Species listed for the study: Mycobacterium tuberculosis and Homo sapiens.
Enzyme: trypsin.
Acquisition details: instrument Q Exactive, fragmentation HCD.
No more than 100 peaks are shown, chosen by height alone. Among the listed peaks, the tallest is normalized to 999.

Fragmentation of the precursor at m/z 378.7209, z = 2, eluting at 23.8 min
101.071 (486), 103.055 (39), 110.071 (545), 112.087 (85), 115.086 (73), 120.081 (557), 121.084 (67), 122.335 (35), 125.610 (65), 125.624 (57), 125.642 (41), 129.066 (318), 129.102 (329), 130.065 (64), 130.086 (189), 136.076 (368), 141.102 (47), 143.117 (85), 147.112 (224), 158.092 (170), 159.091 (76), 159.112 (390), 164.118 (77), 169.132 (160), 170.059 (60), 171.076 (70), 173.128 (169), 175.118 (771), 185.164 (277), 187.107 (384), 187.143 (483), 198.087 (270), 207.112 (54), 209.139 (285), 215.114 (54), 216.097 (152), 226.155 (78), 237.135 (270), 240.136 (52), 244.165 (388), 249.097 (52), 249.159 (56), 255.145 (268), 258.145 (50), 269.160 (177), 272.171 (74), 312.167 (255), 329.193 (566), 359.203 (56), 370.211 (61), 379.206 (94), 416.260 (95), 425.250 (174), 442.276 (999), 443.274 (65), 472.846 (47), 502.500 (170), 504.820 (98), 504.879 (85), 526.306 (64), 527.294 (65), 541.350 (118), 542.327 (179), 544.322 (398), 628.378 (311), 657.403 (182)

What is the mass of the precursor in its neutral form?
In daltons, 755.427, from (m/z − 1.00728) × 2.

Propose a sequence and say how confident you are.
GASVLGPR
How sure: secure

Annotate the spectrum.
101.071 → a2
112.087 → R-NH3 immonium
129.066 → b2
158.092 → y1-NH3
175.118 → y1
198.087 → b3-H2O
216.097 → b3
240.136 → int. ASV-H2O
255.145 → y2-NH3
258.145 → int. ASV
272.171 → y2
312.167 → y3-NH3
329.193 → y3
370.211 → precursor-NH3(2+)
425.250 → y4-NH3
442.276 → y4
541.350 → y5
628.378 → y6

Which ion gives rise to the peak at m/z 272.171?
You are looking at y2 at m/z 272.171, which corresponds to the last 2 residues (PR), charge 1+.

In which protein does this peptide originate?
Matrix metalloproteinase-9 (MMP9, P14780, Homo sapiens), residues 592 to 599.